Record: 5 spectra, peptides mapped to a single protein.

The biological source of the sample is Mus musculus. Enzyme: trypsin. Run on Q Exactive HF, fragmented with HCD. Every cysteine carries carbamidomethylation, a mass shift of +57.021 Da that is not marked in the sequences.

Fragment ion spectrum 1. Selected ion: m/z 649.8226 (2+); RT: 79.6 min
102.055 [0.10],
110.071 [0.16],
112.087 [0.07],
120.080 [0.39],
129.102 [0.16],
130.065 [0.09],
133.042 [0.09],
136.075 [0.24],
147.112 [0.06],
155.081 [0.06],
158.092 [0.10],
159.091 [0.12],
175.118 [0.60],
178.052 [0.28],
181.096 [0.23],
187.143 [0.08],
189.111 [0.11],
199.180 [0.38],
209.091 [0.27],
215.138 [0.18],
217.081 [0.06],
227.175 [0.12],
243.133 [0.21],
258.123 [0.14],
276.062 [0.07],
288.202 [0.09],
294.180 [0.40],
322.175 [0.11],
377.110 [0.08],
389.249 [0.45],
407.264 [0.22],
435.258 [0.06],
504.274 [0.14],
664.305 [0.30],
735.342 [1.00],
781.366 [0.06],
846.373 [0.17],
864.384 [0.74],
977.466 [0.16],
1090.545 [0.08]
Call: (-17.03)-QPLLEACDTLR
Certainty: confident, 99%
Peak annotations: E immonium at 102.055 | R-NH3 immonium at 112.087 | C(cam) immonium at 133.042 | y(1)-NH3 at 158.092 | y(1) at 175.118 | a(2) at 181.096 | int. TL-CO at 187.143 | int. LL-CO at 199.180 | b(2) at 209.091 | int. TL at 215.138 | int. DT at 217.081 | int. LL at 227.175 | int. LE at 243.133 | int. CD at 276.062 | y(2) at 288.202 | a(3) at 294.180 | b(3) at 322.175 | int. CDT at 377.110 | y(3) at 389.249 | a(4) at 407.264 | b(4) at 435.258 | y(4) at 504.274 | y(5) at 664.305 | y(6) at 735.342 | y(7)-H2O at 846.373 | y(7) at 864.384 | y(8) at 977.466 | y(9) at 1090.545

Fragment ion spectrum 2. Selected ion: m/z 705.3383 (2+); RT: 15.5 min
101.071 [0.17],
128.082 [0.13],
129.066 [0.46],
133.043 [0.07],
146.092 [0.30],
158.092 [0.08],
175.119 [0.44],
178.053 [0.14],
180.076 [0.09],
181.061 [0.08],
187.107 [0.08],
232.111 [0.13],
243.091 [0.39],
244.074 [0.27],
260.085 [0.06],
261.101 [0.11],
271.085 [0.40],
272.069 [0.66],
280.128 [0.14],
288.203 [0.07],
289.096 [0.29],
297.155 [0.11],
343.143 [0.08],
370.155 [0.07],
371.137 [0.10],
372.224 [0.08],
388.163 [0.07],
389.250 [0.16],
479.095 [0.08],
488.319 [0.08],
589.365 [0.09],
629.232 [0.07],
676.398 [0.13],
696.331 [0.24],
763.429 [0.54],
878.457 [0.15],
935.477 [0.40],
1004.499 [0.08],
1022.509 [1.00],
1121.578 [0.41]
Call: QCVSGDSSTVTLR
Certainty: confident, 99%
Peak annotations: a(1) at 101.071 | C(cam) immonium at 133.043 | y(1)-NH3 at 158.092 | y(1) at 175.119 | int. VS at 187.107 | a(2) at 261.101 | b(2)-H2O at 271.085 | b(2)-NH3 at 272.069 | y(2) at 288.203 | b(2) at 289.096 | b(3)-H2O at 370.155 | b(3)-NH3 at 371.137 | y(3)-NH3 at 372.224 | b(3) at 388.163 | y(3) at 389.250 | y(4) at 488.319 | y(5) at 589.365 | b(6)-H2O at 629.232 | y(6) at 676.398 | parent-H2O++ at 696.331 | y(7) at 763.429 | y(8) at 878.457 | y(9) at 935.477 | y(10)-H2O at 1004.499 | y(10) at 1022.509 | y(11) at 1121.578

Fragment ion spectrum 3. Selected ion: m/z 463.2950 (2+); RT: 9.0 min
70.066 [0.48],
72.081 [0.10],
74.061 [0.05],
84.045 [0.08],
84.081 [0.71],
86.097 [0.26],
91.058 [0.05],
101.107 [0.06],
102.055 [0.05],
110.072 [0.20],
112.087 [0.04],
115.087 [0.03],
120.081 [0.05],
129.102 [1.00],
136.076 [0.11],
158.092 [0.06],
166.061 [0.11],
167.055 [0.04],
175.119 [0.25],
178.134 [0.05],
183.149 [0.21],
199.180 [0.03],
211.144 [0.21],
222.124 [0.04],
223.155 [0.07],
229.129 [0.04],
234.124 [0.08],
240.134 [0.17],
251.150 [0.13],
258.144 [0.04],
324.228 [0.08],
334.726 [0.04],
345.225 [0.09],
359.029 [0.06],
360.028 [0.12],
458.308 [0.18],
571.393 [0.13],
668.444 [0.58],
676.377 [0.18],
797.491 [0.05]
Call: KEPLIVAR
Certainty: confident, 99%
Peak annotations: P immonium at 70.066 | V immonium at 72.081 | E-H2O immonium at 84.045 | K-NH3 immonium at 84.081 | L/I immonium at 86.097 | a(1) at 101.107 | E immonium at 102.055 | R-NH3 immonium at 112.087 | y(1)-NH3 at 158.092 | y(1) at 175.119 | int. PL-CO at 183.149 | int. PL at 211.144 | y(2)-NH3 at 229.129 | b(2)-H2O at 240.134 | b(2) at 258.144 | int. PLI at 324.228 | y(6)++ at 334.726 | y(3) at 345.225 | y(4) at 458.308 | y(5) at 571.393 | y(6) at 668.444 | y(7) at 797.491

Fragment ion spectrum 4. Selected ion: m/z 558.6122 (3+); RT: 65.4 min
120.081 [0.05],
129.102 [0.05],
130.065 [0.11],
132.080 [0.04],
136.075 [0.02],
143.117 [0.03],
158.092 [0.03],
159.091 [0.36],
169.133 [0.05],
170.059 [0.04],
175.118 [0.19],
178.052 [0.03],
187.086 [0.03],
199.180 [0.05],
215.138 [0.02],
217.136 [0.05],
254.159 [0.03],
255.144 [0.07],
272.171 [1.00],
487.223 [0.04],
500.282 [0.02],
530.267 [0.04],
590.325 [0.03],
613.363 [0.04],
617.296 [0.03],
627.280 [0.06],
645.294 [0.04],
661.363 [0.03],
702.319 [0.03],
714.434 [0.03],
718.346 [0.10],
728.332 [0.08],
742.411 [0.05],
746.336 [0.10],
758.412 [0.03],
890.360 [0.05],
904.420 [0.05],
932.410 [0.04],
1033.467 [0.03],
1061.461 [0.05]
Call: DRGSAASTWELLDPR
Certainty: confident, 99%
Peak annotations: y(1)-NH3 at 158.092 | W immonium at 159.091 | y(1) at 175.118 | y(2)-H2O at 254.159 | y(2)-NH3 at 255.144 | y(2) at 272.171 | b(5) at 487.223 | y(4) at 500.282 | y(5) at 613.363 | a(7) at 617.296 | b(7)-H2O at 627.280 | b(7) at 645.294 | a(8) at 718.346 | b(8)-H2O at 728.332 | y(6) at 742.411 | b(8) at 746.336 | a(9) at 904.420 | b(9) at 932.410 | a(10) at 1033.467 | b(10) at 1061.461

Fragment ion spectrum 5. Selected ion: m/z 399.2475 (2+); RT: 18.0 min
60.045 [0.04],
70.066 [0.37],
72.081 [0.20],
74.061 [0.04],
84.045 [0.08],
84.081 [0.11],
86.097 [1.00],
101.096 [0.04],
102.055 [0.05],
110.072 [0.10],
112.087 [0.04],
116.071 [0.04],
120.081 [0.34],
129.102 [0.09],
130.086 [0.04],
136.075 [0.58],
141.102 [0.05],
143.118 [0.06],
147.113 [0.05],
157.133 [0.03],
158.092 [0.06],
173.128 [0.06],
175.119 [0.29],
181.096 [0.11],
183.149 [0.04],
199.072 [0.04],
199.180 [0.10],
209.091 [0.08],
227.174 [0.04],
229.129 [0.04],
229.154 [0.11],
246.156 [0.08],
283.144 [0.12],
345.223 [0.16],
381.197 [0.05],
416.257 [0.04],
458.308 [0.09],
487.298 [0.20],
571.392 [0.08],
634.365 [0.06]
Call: EPLIVAR
Certainty: confident, 98%
Peak annotations: P immonium at 70.066 | V immonium at 72.081 | E-H2O immonium at 84.045 | L/I immonium at 86.097 | a(1) at 102.055 | R-NH3 immonium at 112.087 | y(1)-NH3 at 158.092 | y(1) at 175.119 | int. LI-CO at 199.180 | b(2)-H2O at 209.091 | int. LI at 227.174 | y(2)-NH3 at 229.129 | y(2) at 246.156 | y(3) at 345.223 | y(4) at 458.308 | y(5) at 571.392

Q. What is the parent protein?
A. Probable cysteine--tRNA ligase, mitochondrial (Cars2, Q8BYM8).

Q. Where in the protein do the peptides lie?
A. KEPLIVAR (47-54), EPLIVAR (48-54), QCVSGDSSTVTLR (457-469), QPLLEACDTLR (505-515), DRGSAASTWELLDPR (527-541).

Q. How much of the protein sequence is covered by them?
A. 47 of 551 amino acid residues (9%).